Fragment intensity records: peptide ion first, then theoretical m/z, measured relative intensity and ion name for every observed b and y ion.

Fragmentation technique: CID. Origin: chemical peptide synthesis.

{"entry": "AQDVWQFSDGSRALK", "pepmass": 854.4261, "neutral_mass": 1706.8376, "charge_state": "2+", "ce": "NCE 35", "productMz": [260.197, 315.130, 331.234, 414.198, 417.227, 487.335, 554.791, 574.367, 600.278, 631.389, 647.831, 689.313, 697.365, 724.831, 728.336, 746.416, 754.878, 781.373, 818.908, 833.448, 875.405, 962.437, 980.516, 1077.464, 1108.575, 1134.485, 1221.517, 1294.654, 1377.618, 1393.722, 1448.655, 1508.749, 1561.739], "int": [1, 25, 4, 12, 2, 5, 5, 6, 18, 100, 18, 9, 74, 7, 15, 18, 41, 12, 10, 55, 8, 19, 76, 26, 46, 5, 2, 62, 9, 6, 10, 11, 20], "annotation": ["y2", "b3", "y3", "b4", "y8(2+)", "y4", "y10(2+)", "y5", "b5", "y6", "y11(2+)", "b12(2+)", "y12(2+)", "b13(2+)", "b6", "y7", "y13(2+)", "b14(2+)", "y14(2+)", "y8", "b7", "b8", "y9", "b9", "y10", "b10", "b11", "y11", "b12", "y12", "b13", "y13", "b14"]}

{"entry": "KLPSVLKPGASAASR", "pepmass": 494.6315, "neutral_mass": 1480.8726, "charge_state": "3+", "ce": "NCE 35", "productMz": [167.098, 170.123, 175.119, 202.616, 242.186, 262.151, 263.173, 281.651, 333.188, 339.239, 358.688, 383.763, 404.225, 422.735, 426.271, 432.289, 479.277, 491.257, 525.340, 528.812, 539.835, 562.294, 572.328, 575.353, 610.872, 619.316, 620.854, 638.424, 677.396, 716.369, 766.519, 844.464, 957.548, 991.630, 1056.616, 1240.701], "int": [1, 1, 1, 1, 10, 1, 1, 1, 1, 1, 14, 1, 1, 2, 1, 1, 4, 1, 5, 3, 1, 1, 7, 1, 1, 2, 100, 4, 45, 16, 4, 1, 1, 1, 1, 1], "annotation": ["y3(2+)", "b3(2+)", "y1", "y4(2+)", "b2", "y2", "b5(2+)", "y6(2+)", "y3", "b3", "y8(2+)", "b7(2+)", "y4", "y9(2+)", "b4", "b8(2+)", "y10(2+)", "y5", "b5", "y11(2+)", "b11(2+)", "y6", "y12(2+)", "b12(2+)", "b13(2+)", "y7", "y13(2+)", "b6", "y14(2+)", "y8", "b7", "y9", "y10", "b10", "y11", "y13"]}

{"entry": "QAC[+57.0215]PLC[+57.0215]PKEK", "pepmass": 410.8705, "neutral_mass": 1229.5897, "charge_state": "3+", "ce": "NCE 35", "productMz": [147.113, 200.103, 251.155, 276.155, 331.171, 360.134, 387.713, 404.250, 436.239, 457.186, 478.228, 501.303, 516.254, 542.749, 551.773, 570.270, 661.334, 730.301, 774.418, 827.354, 871.471, 1084.491], "int": [1, 1, 1, 2, 2, 1, 3, 11, 100, 1, 1, 5, 12, 2, 2, 1, 1, 1, 1, 1, 1, 1], "annotation": ["y1", "b2", "y4(2+)", "y2", "y5(2+)", "b3", "y6(2+)", "y3", "y7(2+)", "b4", "b8(2+)", "y4", "y8(2+)", "b9(2+)", "y9(2+)", "b5", "y5", "b6", "y6", "b7", "y7", "b9"]}

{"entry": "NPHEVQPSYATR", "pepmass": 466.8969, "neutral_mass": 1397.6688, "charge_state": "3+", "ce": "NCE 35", "productMz": [175.085, 175.119, 212.103, 255.637, 276.167, 289.140, 299.153, 347.680, 349.162, 353.169, 401.696, 411.709, 445.212, 461.243, 478.204, 510.267, 525.764, 526.743, 562.262, 577.273, 594.294, 597.299, 612.786, 642.820, 694.352, 705.331, 822.410, 889.416, 921.479, 1052.480], "int": [1, 1, 2, 2, 2, 3, 1, 100, 1, 78, 5, 5, 24, 2, 1, 25, 1, 11, 3, 11, 6, 5, 1, 1, 66, 37, 1, 1, 1, 1], "annotation": ["b3(2+)", "y1", "b2", "y4(2+)", "y2", "b5(2+)", "y5(2+)", "y6(2+)", "b3", "b6(2+)", "b7(2+)", "y7(2+)", "b8(2+)", "y8(2+)", "b4", "y4", "y9(2+)", "b9(2+)", "b10(2+)", "b5", "y10(2+)", "y5", "b11(2+)", "y11(2+)", "y6", "b6", "y7", "b8", "y8", "b9"]}

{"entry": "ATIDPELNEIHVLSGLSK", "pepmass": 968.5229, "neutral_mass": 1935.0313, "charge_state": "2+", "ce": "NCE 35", "productMz": [347.229, 401.203, 404.250, 491.282, 498.256, 541.814, 598.835, 604.366, 617.309, 627.298, 655.377, 703.435, 723.385, 740.383, 768.425, 795.412, 825.938, 840.494, 851.954, 854.425, 882.481, 895.470, 933.004, 953.578, 983.468, 1082.620, 1096.552, 1196.663, 1233.611, 1309.747, 1332.679, 1438.790, 1445.763, 1532.796, 1535.843, 1589.817, 1650.870, 1702.901, 1763.954, 1789.933], "int": [1, 3, 3, 9, 1, 1, 1, 14, 1, 2, 5, 9, 1, 4, 100, 1, 19, 25, 1, 4, 14, 1, 7, 11, 2, 6, 3, 20, 7, 10, 10, 2, 10, 3, 26, 1, 4, 6, 1, 1], "annotation": ["y3", "b4", "y4", "y5", "b5", "y10(2+)", "y11(2+)", "y6", "b11(2+)", "b6", "y12(2+)", "y7", "b13(2+)", "b7", "y14(2+)", "b15(2+)", "y15(2+)", "y8", "b16(2+)", "b8", "y16(2+)", "b17(2+)", "y17(2+)", "y9", "b9", "y10", "b10", "y11", "b11", "y12", "b12", "y13", "b13", "b14", "y14", "b15", "y15", "b16", "y16", "b17"]}

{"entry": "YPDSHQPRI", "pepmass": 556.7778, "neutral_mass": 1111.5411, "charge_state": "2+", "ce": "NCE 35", "productMz": [257.161, 261.123, 288.203, 325.690, 369.206, 376.150, 385.256, 426.720, 463.182, 475.246, 491.230, 513.314, 600.241, 650.373, 728.300, 737.405, 825.353, 852.432, 949.485, 981.454], "int": [1, 5, 1, 5, 14, 11, 43, 31, 5, 100, 17, 31, 11, 15, 24, 23, 1, 23, 3, 1], "annotation": ["y4(2+)", "b2", "y2", "y5(2+)", "y6(2+)", "b3", "y3", "y7(2+)", "b4", "y8(2+)", "b8(2+)", "y4", "b5", "y5", "b6", "y6", "b7", "y7", "y8", "b8"]}

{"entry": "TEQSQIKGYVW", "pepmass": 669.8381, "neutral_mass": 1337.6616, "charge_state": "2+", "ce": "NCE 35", "productMz": [205.097, 231.098, 304.166, 359.156, 383.218, 408.217, 446.188, 447.248, 467.229, 490.764, 518.259, 524.250, 554.793, 567.793, 574.247, 619.314, 652.345, 687.331, 765.429, 815.426, 872.447, 893.488, 980.520, 1035.510, 1108.579, 1134.579, 1237.621], "int": [27, 5, 25, 6, 1, 1, 4, 2, 1, 1, 7, 5, 21, 45, 14, 3, 48, 22, 19, 9, 3, 6, 14, 43, 9, 100, 1], "annotation": ["y1", "b2", "y2", "b3", "y6(2+)", "b7(2+)", "b4", "y7(2+)", "y3", "y8(2+)", "b9(2+)", "y4", "y9(2+)", "b10(2+)", "b5", "y10(2+)", "y5", "b6", "y6", "b7", "b8", "y7", "y8", "b9", "y9", "b10", "y10"]}

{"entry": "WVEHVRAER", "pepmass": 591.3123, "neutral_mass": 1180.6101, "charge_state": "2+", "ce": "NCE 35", "productMz": [175.119, 266.154, 286.155, 304.162, 326.166, 375.199, 384.217, 404.217, 415.198, 439.735, 448.738, 498.273, 504.257, 531.300, 552.257, 630.368, 651.325, 767.427, 807.426, 878.463, 896.470, 995.538, 1007.506], "int": [18, 1, 11, 6, 1, 26, 100, 2, 5, 7, 25, 19, 9, 12, 33, 9, 13, 7, 13, 8, 10, 2, 86], "annotation": ["y1", "y4(2+)", "b2", "y2", "b5(2+)", "y3", "y6(2+)", "b6(2+)", "b3", "b7(2+)", "y7(2+)", "y8(2+)", "b8(2+)", "y4", "b4", "y5", "b5", "y6", "b6", "b7", "y7", "y8", "b8"]}

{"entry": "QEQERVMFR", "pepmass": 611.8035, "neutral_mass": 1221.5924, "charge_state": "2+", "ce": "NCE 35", "productMz": [175.119, 258.108, 322.187, 336.159, 354.702, 386.167, 419.224, 451.213, 453.228, 483.253, 515.210, 524.748, 547.774, 552.296, 671.311, 708.397, 770.379, 837.440, 901.420, 965.499, 1048.488, 1094.541], "int": [5, 7, 13, 1, 23, 4, 3, 2, 19, 100, 10, 5, 17, 23, 4, 22, 6, 4, 11, 2, 30, 1], "annotation": ["y1", "b2", "y2", "b5(2+)", "y5(2+)", "b3", "y6(2+)", "b7(2+)", "y3", "y7(2+)", "b4", "b8(2+)", "y8(2+)", "y4", "b5", "y5", "b6", "y6", "b7", "y7", "b8", "y8"]}

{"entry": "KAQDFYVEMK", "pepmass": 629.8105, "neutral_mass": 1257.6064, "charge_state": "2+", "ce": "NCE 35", "productMz": [200.139, 278.153, 328.198, 335.167, 377.182, 407.196, 443.225, 466.215, 491.237, 506.264, 530.244, 565.763, 590.293, 669.328, 753.357, 816.396, 852.425, 931.423, 981.468, 1059.482, 1112.508, 1130.519], "int": [6, 41, 8, 1, 1, 20, 48, 6, 6, 16, 10, 22, 23, 20, 16, 79, 35, 37, 94, 39, 58, 100], "annotation": ["b2", "y2", "b3", "y5(2+)", "b6(2+)", "y3", "b4", "y7(2+)", "b8(2+)", "y4", "y8(2+)", "y9(2+)", "b5", "y5", "b6", "y6", "b7", "y7", "b8", "y8", "b9", "y9"]}